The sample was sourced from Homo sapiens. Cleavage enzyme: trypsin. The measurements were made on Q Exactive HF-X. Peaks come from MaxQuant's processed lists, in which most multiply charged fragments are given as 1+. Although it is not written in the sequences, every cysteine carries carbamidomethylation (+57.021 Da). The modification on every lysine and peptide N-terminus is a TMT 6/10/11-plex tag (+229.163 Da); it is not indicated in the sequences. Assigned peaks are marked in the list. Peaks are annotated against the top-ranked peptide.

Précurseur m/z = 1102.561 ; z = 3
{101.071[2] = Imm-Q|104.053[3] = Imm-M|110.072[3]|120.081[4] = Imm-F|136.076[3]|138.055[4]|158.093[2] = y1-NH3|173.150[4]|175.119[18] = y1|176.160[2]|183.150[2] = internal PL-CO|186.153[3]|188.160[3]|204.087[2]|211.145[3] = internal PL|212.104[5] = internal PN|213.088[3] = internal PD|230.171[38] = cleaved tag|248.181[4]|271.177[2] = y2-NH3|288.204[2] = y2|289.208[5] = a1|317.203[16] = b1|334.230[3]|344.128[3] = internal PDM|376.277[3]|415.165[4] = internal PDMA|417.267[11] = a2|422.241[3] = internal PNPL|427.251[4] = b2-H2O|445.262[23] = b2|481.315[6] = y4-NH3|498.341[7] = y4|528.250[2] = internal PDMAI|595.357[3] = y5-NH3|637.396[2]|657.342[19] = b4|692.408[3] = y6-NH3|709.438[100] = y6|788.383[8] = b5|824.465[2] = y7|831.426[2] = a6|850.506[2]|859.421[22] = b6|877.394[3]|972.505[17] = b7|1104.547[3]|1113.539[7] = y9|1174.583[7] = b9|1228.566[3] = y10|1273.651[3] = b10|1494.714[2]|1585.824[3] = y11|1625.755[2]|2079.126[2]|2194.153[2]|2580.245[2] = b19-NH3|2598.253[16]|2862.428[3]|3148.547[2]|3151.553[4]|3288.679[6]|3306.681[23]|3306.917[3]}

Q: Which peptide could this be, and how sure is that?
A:
* SQPDMAIMAVNSFVKDCEDPNPLIR (99%)

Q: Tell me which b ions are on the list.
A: b1, b2, b4, b5, b6, b7, b9 and b10.

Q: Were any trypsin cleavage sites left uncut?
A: Yes, 1: after K15.

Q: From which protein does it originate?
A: AP-2 complex subunit beta (AP2B1, P63010), residues 79 to 103.

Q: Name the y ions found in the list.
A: y1, y2, y4, y6, y7, y9, y10 and y11.